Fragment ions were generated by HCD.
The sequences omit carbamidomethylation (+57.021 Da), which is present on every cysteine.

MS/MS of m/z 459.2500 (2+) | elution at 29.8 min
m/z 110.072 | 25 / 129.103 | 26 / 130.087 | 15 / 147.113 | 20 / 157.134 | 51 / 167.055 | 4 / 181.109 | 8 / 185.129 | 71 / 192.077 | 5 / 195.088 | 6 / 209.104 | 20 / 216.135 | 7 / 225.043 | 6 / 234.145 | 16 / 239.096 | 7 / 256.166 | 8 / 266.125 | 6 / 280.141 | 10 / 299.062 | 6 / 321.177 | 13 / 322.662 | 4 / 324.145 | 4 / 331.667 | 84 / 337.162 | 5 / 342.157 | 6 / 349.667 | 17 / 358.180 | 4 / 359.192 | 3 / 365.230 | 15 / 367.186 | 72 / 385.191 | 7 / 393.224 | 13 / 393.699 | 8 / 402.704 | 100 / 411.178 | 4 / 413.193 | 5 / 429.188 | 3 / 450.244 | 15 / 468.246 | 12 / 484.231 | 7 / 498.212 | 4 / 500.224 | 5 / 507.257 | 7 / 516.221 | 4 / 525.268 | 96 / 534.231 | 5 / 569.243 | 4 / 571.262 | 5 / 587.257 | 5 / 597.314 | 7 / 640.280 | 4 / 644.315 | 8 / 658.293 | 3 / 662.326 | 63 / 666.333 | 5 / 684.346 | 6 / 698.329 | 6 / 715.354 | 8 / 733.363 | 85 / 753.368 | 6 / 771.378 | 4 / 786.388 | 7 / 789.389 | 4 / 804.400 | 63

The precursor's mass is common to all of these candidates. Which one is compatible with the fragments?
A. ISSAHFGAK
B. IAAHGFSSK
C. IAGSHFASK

B

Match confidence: 99%
Peak annotations:
402.704	y8 2+
525.268	y5
733.363	y7
331.667	y6 2+
367.186	y7 2+
185.129	b2
662.326	y6
804.400	y8
157.134	a2
129.103	y1-H2O
110.072	immonium H
147.113	y1
209.104	internal-AH
234.145	y2
450.244	b5
130.087	y1-NH3
365.230	a4
321.177	y3
393.224	b4
468.246	y4
280.141	internal-AAH
644.315	y6-H2O
256.166	b3
181.109	internal-AH-CO
393.699	y8-H2O 2+
715.354	y7-H2O
597.314	b6
216.135	y2-H2O
507.257	y5-H2O
786.388	y8-H2O
195.088	internal-HG
753.368	b8-H2O
684.346	b7
266.125	internal-AHG
342.157	internal-HGF
413.193	internal-AHGF
666.333	b7-H2O
337.162	internal-AAHG
358.180	y7-H2O 2+
771.378	b8
322.662	y6-H2O 2+
429.188	internal-HGFS